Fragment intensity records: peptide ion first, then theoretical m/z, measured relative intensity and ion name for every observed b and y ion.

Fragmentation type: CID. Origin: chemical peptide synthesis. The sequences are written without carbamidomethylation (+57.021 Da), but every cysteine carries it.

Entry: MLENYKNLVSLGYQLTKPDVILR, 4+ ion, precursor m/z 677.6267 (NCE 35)
[201.15, 1] (y3++)
[245.13, 3] (b2)
[288.20, 1] (y2)
[308.19, 1] (y5++)
[314.53, 1] (y8+++)
[352.23, 1] (y9+++)
[356.72, 6] (y6++)
[374.17, 2] (b3)
[390.19, 2] (b6++)
[394.91, 1] (y10+++)
[401.29, 1] (y3)
[420.77, 8] (y7++)
[447.21, 2] (b7++)
[449.27, 3] (y11+++)
[468.27, 2] (y12+++)
[471.29, 3] (y8++)
[488.22, 3] (b4)
[500.36, 6] (y4)
[503.75, 5] (b8++)
[527.83, 8] (y9++)
[534.98, 6] (y14+++)
[553.29, 13] (b9++)
[568.00, 7] (y15+++)
[591.86, 8] (y10++)
[596.81, 13] (b10++)
[615.38, 15] (y5)
[643.71, 5] (y17+++)
[651.28, 19] (b5)
[653.35, 22] (b11++)
[666.02, 19] (b17+++)
[673.40, 1] (y11++)
[681.86, 1] (b12++)
[686.41, 2] (y18+++)
[698.37, 2] (b18+++)
[701.91, 62] (y12++)
[712.44, 16] (y6)
[736.72, 3] (b19+++)
[740.76, 2] (y19+++)
[758.45, 14] (y13++)
[763.39, 5] (b13++)
[769.74, 4] (b20+++)
[778.78, 7] (y20+++)
[779.38, 5] (b6)
[801.96, 100] (y14++)
[807.43, 3] (b21+++)
[821.79, 18] (y21+++)
[827.42, 5] (b14++)
[840.53, 3] (y7)
[851.50, 14] (y15++)
[859.49, 11] (y22+++)
[883.96, 10] (b15++)
[893.42, 4] (b7)
[908.04, 3] (y16++)
[934.48, 8] (b16++)
[941.58, 2] (y8)
[965.06, 1] (y17++)
[998.53, 4] (b17++)
[1006.50, 8] (b8)
[1054.66, 1] (y9)
[1104.57, 1] (b19++)
[1105.57, 4] (b9)
[1110.64, 1] (y19++)
[1167.66, 1] (y20++)
[1182.72, 1] (y10)
[1192.60, 1] (b10)
[1210.65, 1] (b21++)
[1288.73, 1] (y22++)
[1305.69, 1] (b11)
[1345.78, 1] (y11)
[1515.89, 1] (y13)
[1602.92, 1] (y14)

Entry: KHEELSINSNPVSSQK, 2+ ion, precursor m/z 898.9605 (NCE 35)
[266.16, 1] (b2)
[275.17, 1] (y2)
[362.20, 4] (y3)
[395.20, 2] (b3)
[449.24, 8] (y4)
[476.25, 1] (b8++)
[480.74, 1] (y9++)
[519.76, 1] (b9++)
[524.25, 10] (b4)
[537.28, 1] (y10++)
[548.30, 1] (y5)
[625.31, 1] (b11++)
[637.33, 8] (b5)
[637.34, 8] (y12++)
[645.36, 22] (y6)
[674.85, 3] (b12++)
[718.36, 2] (b13++)
[724.36, 7] (b6)
[759.40, 7] (y7)
[761.88, 2] (b14++)
[766.38, 2] (y14++)
[825.91, 21] (b15++)
[834.91, 100] (y15++)
[837.45, 15] (b7)
[846.43, 10] (y8)
[951.49, 6] (b8)
[960.47, 29] (y9)
[1038.52, 4] (b9)
[1073.56, 11] (y10)
[1152.56, 17] (b10)
[1160.59, 33] (y11)
[1249.62, 1] (b11)
[1273.67, 16] (y12)
[1348.69, 10] (b12)
[1402.72, 14] (y13)
[1435.72, 5] (b13)
[1522.75, 2] (b14)
[1531.76, 16] (y14)
[1650.81, 1] (b15)
[1668.82, 2] (y15)

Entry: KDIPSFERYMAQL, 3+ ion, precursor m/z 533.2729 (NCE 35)
[244.13, 1] (b2)
[260.16, 2] (y2)
[271.15, 1] (b5++)
[331.20, 3] (y3)
[344.69, 1] (b6++)
[357.21, 1] (b3)
[391.20, 1] (y6++)
[409.21, 1] (b7++)
[454.27, 1] (b4)
[462.24, 1] (y4)
[487.26, 2] (b8++)
[529.26, 1] (y8++)
[541.30, 1] (b5)
[568.79, 2] (b9++)
[572.78, 1] (y9++)
[621.30, 1] (y10++)
[625.30, 1] (y5)
[634.31, 19] (b10++)
[669.83, 16] (b11++)
[677.84, 1] (y11++)
[688.37, 1] (b6)
[733.86, 100] (b12++)
[781.40, 1] (y6)
[817.41, 1] (b7)
[910.45, 1] (y7)
[1057.51, 1] (y8)
[1136.57, 1] (b9)
[1144.55, 1] (y9)
[1338.65, 1] (b11)

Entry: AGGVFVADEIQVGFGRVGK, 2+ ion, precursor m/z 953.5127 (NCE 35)
[285.16, 2] (b4)
[303.20, 2] (y3)
[432.22, 13] (b5)
[459.30, 7] (y4)
[474.27, 5] (y9++)
[516.33, 22] (y5)
[530.82, 2] (y10++)
[531.29, 14] (b6)
[595.34, 4] (y11++)
[602.33, 8] (b7)
[652.85, 4] (y12++)
[663.39, 16] (y6)
[688.37, 9] (y13++)
[717.36, 17] (b8)
[720.42, 100] (y7)
[737.90, 18] (y14++)
[802.41, 17] (b16++)
[811.44, 50] (y15++)
[819.48, 65] (y8)
[846.40, 20] (b9)
[851.95, 7] (b17++)
[860.97, 9] (y16++)
[880.46, 8] (b18++)
[889.48, 54] (y17++)
[917.99, 9] (y18++)
[947.54, 6] (y9)
[959.48, 3] (b10)
[1060.63, 35] (y10)
[1087.54, 16] (b11)
[1186.61, 22] (b12)
[1189.67, 72] (y11)
[1243.63, 5] (b13)
[1304.70, 38] (y12)
[1375.73, 84] (y13)
[1390.70, 11] (b14)
[1447.72, 2] (b15)
[1474.80, 22] (y14)
[1603.82, 8] (b16)
[1621.87, 7] (y15)
[1702.89, 4] (b17)
[1759.91, 5] (b18)
[1777.96, 1] (y17)

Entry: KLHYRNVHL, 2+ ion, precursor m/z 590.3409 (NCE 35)
[242.19, 2] (b2)
[269.16, 9] (y2)
[368.23, 2] (y3)
[379.25, 4] (b3)
[401.22, 21] (y6++)
[456.26, 2] (b7++)
[469.75, 50] (y7++)
[482.27, 4] (y4)
[524.79, 100] (b8++)
[526.29, 32] (y8++)
[542.31, 3] (b4)
[638.37, 6] (y5)
[698.41, 4] (b5)
[801.44, 12] (y6)
[812.45, 3] (b6)
[911.52, 19] (b7)
[938.50, 14] (y7)
[1048.58, 2] (b8)
[1051.58, 4] (y8)

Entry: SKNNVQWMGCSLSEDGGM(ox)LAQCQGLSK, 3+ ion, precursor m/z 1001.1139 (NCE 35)
[330.18, 2] (b3)
[347.23, 8] (y3)
[404.25, 18] (y4)
[429.22, 3] (b7++)
[444.22, 1] (b4)
[446.22, 1] (y8++)
[523.25, 5] (b9++)
[532.31, 8] (y5)
[543.29, 12] (b5)
[576.28, 2] (y10++)
[603.26, 2] (b10++)
[604.79, 5] (y11++)
[633.30, 8] (y12++)
[671.35, 20] (b6)
[690.82, 8] (y13++)
[692.34, 67] (y6)
[703.32, 13] (b12++)
[755.34, 8] (y14++)
[798.85, 21] (y15++)
[811.36, 20] (b14++)
[820.40, 82] (y7)
[855.40, 23] (y16++)
[857.43, 30] (b7)
[868.87, 32] (b15++)
[891.44, 100] (y8)
[897.38, 8] (b16++)
[898.91, 15] (y17++)
[925.89, 4] (b17++)
[988.47, 38] (b8)
[1004.52, 2] (y9)
[1007.44, 1] (y19++)
[1045.49, 11] (b9)
[1055.95, 36] (b19++)
[1072.96, 65] (y20++)
[1091.47, 33] (b20++)
[1151.55, 3] (y10)
[1155.50, 45] (b21++)
[1166.00, 54] (y21++)
[1205.52, 18] (b10)
[1208.58, 17] (y11)
[1230.03, 41] (y22++)
[1235.52, 5] (b22++)
[1265.60, 44] (y12)
[1279.56, 6] (y23++)
[1292.55, 10] (b11)
[1299.55, 37] (b23++)
[1336.58, 6] (y24++)
[1380.62, 24] (y13)
[1384.60, 53] (b25++)
[1393.60, 8] (y25++)
[1405.64, 22] (b12)
[1428.11, 27] (b26++)
[1457.65, 7] (y26++)
[1492.67, 10] (b13)
[1509.67, 7] (y14)
[1596.70, 13] (y15)
[1621.71, 5] (b14)
[1709.78, 3] (y16)
[1736.74, 2] (b15)
[1793.76, 1] (b16)
[1796.82, 2] (y17)
[1850.78, 1] (b17)
[1997.82, 1] (b18)

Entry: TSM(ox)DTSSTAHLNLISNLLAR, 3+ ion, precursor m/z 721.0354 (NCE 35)
[246.16, 4] (y2)
[336.12, 2] (b3)
[337.20, 1] (y6++)
[359.24, 5] (y3)
[393.75, 1] (y7++)
[450.29, 1] (y8++)
[451.15, 9] (b4)
[472.32, 4] (y4)
[507.31, 1] (y9++)
[518.21, 3] (b10++)
[552.20, 7] (b5)
[563.85, 2] (y10++)
[574.75, 4] (b11++)
[586.37, 10] (y5)
[631.77, 6] (b12++)
[632.38, 10] (y11++)
[639.23, 5] (b6)
[667.90, 13] (y12++)
[673.40, 53] (y6)
[688.31, 27] (b13++)
[726.26, 1] (b7)
[744.85, 13] (b14++)
[761.94, 32] (y14++)
[786.48, 33] (y7)
[788.37, 7] (b15++)
[805.45, 71] (y15++)
[827.31, 3] (b8)
[845.39, 4] (b16++)
[855.98, 51] (y16++)
[898.35, 2] (b9)
[899.57, 10] (y8)
[901.93, 5] (b17++)
[913.49, 100] (y17++)
[958.48, 7] (b18++)
[987.01, 90] (y18++)
[993.99, 4] (b19++)
[1013.61, 12] (y9)
[1030.53, 4] (y19++)
[1035.40, 3] (b10)
[1126.69, 4] (y10)
[1148.49, 1] (b11)
[1262.53, 1] (b12)
[1263.75, 1] (y11)
[1334.79, 1] (y12)
[1375.62, 1] (b13)
[1435.84, 1] (y13)
[1488.70, 1] (b14)
[1522.87, 1] (y14)